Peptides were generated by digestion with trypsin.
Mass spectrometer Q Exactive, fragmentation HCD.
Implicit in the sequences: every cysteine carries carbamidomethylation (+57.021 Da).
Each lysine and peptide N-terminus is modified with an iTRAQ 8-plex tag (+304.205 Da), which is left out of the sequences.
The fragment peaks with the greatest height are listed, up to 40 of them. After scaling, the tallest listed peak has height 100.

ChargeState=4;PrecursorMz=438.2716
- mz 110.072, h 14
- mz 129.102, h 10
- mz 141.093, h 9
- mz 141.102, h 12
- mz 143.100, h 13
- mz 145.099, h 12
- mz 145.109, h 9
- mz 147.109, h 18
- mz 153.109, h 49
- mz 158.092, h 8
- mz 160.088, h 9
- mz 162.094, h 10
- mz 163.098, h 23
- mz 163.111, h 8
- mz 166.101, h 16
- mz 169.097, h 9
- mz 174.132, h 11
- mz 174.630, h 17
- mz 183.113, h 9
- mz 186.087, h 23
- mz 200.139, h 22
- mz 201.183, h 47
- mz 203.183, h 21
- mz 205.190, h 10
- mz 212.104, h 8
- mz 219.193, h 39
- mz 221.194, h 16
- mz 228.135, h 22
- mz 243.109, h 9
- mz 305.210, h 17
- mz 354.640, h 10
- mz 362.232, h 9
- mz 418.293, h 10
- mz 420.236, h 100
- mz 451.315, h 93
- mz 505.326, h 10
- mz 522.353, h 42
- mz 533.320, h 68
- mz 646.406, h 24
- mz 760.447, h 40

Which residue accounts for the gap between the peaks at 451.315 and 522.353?
Gap: 71.038 | Match: alanine (A) | Residue mass: 71.037

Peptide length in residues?
Residues: 11.

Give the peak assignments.
- 451.315: y1
- 522.353: y2
- 420.236: b1
- 533.320: b2
- 646.406: b3
- 760.447: b4
- 505.326: a2
- 158.092: internal NA-28
- 186.087: internal NA
- 200.139: internal LN-28
- 228.135: internal LN
- 243.109: internal NAG
- 305.210: whole tag

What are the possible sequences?
1. DLLNINAGIAK | 99%